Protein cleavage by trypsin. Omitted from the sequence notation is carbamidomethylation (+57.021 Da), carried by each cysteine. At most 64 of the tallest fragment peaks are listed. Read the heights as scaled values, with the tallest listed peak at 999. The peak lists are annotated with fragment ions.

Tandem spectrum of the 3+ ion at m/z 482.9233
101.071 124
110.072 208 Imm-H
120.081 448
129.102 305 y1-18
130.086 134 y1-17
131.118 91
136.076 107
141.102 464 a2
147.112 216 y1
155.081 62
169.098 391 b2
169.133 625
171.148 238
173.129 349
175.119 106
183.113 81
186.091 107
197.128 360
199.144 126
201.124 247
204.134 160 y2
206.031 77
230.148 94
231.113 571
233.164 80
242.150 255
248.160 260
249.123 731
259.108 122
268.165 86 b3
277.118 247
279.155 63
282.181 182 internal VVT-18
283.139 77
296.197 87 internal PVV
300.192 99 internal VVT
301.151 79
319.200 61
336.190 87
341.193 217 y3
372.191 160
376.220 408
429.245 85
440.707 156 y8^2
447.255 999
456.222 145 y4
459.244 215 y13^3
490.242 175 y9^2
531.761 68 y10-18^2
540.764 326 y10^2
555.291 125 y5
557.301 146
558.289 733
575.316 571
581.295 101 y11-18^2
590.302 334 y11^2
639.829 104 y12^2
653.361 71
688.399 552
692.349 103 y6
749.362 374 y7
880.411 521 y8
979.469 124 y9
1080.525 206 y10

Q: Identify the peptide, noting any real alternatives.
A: APVVTVMGHVDHGK
Confidence: 0.99